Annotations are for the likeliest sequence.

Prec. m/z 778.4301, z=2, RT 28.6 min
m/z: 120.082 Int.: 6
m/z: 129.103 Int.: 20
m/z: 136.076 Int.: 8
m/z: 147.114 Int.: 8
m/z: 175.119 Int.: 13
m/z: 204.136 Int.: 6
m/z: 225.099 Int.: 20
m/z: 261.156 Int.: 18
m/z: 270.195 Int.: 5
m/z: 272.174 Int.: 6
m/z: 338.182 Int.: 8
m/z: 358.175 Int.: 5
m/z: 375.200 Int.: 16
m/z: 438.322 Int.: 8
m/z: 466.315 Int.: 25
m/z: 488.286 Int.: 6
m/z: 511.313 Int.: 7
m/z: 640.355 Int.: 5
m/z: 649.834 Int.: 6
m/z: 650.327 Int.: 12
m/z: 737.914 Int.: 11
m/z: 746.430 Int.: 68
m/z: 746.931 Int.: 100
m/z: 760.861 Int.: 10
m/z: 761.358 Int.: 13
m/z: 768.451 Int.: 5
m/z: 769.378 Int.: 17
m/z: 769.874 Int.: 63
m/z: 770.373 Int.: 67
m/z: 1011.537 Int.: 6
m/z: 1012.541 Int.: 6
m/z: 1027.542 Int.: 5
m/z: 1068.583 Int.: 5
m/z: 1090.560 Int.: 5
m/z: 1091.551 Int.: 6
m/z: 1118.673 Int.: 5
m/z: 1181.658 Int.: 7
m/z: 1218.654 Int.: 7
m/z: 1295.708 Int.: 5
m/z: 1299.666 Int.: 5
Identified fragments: 147.114 [y1 +K], 204.136 [y2 +G], 261.156 [y3 +G], 375.200 [y4 +N], 488.286 [y5 +L], 270.195 [b2 +RL], 466.315 [b4 +PV], 1068.583 [b9], 1181.658 [b10 +L], 1295.708 [b11 +N], 129.103 [y1-18], 358.175 [y4-17], 438.322 [a4], 746.430 [precursor-64(2+)], 746.931 [precursor-64(2+) isotope]
Proposed peptide: RLPVPMM[+15.9949]NILNGGK
P(correct): 55%
Could also be: RLPVPM[+15.9949]MNILNGGK 45%
Neutral mass: 1554.846 Da

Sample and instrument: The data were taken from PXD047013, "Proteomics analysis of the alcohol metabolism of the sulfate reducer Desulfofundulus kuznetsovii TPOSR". Sample organism: Desulfofundulus sp. TPOSR. Conditions of this sample: strain: TPOSR (DSM 110707); genome: GCF_011393055.1; material: cells; treatment: lactate (20 mM) as electron donor; time: mid-exponential phase. Enzyme used for proteolysis: trypsin. Instrument: Orbitrap Exploris 480 (fragmentation by HCD).